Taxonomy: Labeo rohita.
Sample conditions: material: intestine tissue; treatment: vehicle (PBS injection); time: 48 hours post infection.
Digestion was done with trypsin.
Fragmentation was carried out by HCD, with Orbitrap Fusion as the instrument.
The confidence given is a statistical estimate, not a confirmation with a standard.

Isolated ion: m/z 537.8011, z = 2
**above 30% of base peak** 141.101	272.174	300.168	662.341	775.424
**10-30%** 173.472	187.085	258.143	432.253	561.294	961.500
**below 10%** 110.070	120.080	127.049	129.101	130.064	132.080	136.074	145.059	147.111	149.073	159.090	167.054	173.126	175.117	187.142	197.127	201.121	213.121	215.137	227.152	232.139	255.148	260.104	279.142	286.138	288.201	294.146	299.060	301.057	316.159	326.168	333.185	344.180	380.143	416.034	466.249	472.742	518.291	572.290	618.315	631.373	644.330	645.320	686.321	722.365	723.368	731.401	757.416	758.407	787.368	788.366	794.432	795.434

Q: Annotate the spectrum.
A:
ion	m/z
immonium W	159.09
internal VT-CO	173.13
y1	175.12
internal IT-CO	187.14
internal IT-H2O	197.13
internal VT	201.12
internal IT	215.14
y2	232.14
internal VTG	258.14
a2	272.17
b2	300.17
y3-NH3	316.16
internal ITE-H2O	326.17
y3	333.19
internal ITE	344.18
y4	432.25
y8-NH3 2+	472.74
y5	561.29
y6-H2O	644.33
y6-NH3	645.32
y6	662.34
y7-H2O	757.42
y7	775.42
y8	961.50

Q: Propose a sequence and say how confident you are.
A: LWITEVTGR (99%)

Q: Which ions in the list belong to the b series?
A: b2.